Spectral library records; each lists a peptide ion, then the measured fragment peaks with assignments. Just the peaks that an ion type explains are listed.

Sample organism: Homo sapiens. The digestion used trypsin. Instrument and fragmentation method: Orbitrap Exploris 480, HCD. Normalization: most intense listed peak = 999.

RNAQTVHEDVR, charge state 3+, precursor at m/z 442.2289
175.119 <296> (y1+)
274.187 <999> (y2+)
286.153 <125> (b5++)
328.162 <360> (y5++)
389.214 <154> (y3+)
436.558 <151> (precursor-NH3+++)
470.247 <162> (b4+)
518.258 <303> (y4+)
526.250 <265> (b9++)
553.285 <163> (b5-H2O+)
571.294 <322> (b5+)
642.370 <407> (a6+)
655.317 <480> (y5+)
670.365 <343> (b6+)
Assignment confidence: 99%

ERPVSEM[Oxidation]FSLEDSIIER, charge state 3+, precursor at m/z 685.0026
120.081 <999> (imm(F))
175.119 <398> (y1+)
201.124 <179> (internal-SL)
243.134 <115> (internal-LE)
269.124 <128> (b2-NH3+)
414.192 <148> (b7-H2O++)
417.246 <197> (y3+)
530.328 <150> (y4+)
531.243 <176> (b9-H2O++)
569.301 <180> (b5+)
617.362 <465> (y5+)
698.347 <354> (b6+)
732.386 <576> (y6+)
843.429 <126> (y7-H2O+)
845.380 <305> (b7+)
861.430 <767> (y7+)
974.518 <390> (y8+)
1061.554 <205> (y9+)
1079.499 <119> (b9+)
Assignment confidence: 99%